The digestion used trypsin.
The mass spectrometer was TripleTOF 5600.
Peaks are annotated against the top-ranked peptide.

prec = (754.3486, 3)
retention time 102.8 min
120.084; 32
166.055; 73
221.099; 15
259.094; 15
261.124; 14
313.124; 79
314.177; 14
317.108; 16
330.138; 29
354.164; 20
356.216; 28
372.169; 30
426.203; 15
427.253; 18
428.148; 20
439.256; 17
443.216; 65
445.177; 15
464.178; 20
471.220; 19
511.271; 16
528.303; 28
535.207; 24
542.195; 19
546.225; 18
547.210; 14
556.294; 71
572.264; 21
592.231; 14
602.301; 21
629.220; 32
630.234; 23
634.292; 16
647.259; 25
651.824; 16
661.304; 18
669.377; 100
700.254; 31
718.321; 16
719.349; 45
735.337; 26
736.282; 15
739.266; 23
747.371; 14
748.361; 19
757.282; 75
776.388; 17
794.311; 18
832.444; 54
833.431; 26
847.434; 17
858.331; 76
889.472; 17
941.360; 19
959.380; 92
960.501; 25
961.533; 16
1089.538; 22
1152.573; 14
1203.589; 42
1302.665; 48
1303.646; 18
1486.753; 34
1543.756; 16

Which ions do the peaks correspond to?
y1+ +M(ox) (166.06), y2+ +F (313.12), y3+ +D (428.15), y4+ +N (542.20), y5+ +S (629.22), y6+ +A (700.25), y7+ +G (757.28), y8+ +T (858.33), y9+ +T (959.38), b3+ +IAE (314.18), b4+ +E (443.22), b5+ +L (556.29), b6+ +I (669.38), b7+ +Y (832.44), b8+ +G (889.47), b9+ +A (960.50), b10+ +E (1089.54), b11+ +N (1203.59), b12+ +V (1302.67), y7-H2O+ (739.27), y9-H2O+ (941.36), b14-H2O+ (1486.75), b15-H2O+ (1543.76), a5+ (528.30), internal EE (259.09), internal SND (317.11), internal ELI (356.22), internal SNDF (464.18)

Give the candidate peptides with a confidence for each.
IAEELIYGAENVTTGASNDFM(ox) - 99%

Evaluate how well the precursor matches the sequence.
Theoretical m/z = 754.3475, thus error = +1.5 ppm.

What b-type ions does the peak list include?
b3, b4, b5, b6, b7, b8, b9, b10, b11 and b12.